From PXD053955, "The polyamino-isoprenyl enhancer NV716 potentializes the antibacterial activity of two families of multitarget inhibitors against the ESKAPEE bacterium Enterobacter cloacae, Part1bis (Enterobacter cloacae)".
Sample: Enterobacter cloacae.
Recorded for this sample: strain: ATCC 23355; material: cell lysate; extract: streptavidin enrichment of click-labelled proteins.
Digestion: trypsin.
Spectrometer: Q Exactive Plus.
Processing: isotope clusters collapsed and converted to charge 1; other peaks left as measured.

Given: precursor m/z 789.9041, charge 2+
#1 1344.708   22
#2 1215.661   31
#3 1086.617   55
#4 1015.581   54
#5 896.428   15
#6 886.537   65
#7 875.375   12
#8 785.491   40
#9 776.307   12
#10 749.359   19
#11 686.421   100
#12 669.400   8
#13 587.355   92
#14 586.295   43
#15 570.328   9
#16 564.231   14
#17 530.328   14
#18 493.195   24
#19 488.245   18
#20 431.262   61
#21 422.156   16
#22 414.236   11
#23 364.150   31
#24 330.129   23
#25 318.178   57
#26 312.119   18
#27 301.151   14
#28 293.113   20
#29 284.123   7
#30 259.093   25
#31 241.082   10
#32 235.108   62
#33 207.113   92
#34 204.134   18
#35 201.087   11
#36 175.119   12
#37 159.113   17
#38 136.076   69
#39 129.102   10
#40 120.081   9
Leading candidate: AYEEAETVVGVINGK [99%]
Mods: none
Precursor mass error: -0.0 ppm
Explained intensity: 89%
Cleavages seen: 12 of 14
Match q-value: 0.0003
Protein match: 30S ribosomal protein S1 (rpsA, A0A144M1H7)
Organism: Enterobacter cloacae
Observed mass: 1577.794 Da
Interpreted peaks: 129.102 -> y1-H2O, 136.076 -> imm. Y, 201.087 -> int(EA), 204.134 -> y2, 207.113 -> a2, 235.108 -> b2, 241.082 -> int(EE-H2O), 259.093 -> int(EE), 293.113 -> int(YE), 301.151 -> y3-NH3, 312.119 -> int(EEA-H2O), 318.178 -> y3, 330.129 -> int(EEA), 364.150 -> b3, 414.236 -> y4-NH3, 422.156 -> int(YEE), 431.262 -> y4, 493.195 -> b4, 530.328 -> y5, 564.231 -> b5, 570.328 -> y6-NH3, 587.355 -> y6, 669.400 -> y7-NH3, 686.421 -> y7, 776.307 -> b7-H2O, 785.491 -> y8, 875.375 -> b8-H2O, 886.537 -> y9, 1015.581 -> y10, 1086.617 -> y11, 1215.661 -> y12, 1344.708 -> y13